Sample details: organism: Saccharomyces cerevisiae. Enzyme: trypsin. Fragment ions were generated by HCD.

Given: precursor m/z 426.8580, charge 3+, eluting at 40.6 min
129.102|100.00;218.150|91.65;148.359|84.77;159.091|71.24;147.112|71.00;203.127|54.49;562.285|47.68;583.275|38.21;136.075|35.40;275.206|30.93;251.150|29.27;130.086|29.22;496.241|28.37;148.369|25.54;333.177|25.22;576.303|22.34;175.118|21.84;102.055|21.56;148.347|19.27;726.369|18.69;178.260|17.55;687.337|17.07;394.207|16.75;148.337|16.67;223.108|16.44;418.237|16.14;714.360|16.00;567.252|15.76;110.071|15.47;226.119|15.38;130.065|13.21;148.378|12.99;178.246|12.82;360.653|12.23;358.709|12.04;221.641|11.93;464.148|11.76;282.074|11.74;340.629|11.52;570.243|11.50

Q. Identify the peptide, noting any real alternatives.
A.
1) LHDSNESYDAK [99%]

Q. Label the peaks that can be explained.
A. y1-H2O (129.10), y2 (218.15), y1 (147.11), y5 (583.28), imm(Y) (136.08), b2 (251.15), y1-NH3 (130.09), y4 (496.24), y3 (333.18), imm(E) (102.06), b5 (567.25), imm(H) (110.07)

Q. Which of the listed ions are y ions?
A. y1, y2, y3, y4 and y5.

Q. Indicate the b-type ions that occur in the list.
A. b2 and b5.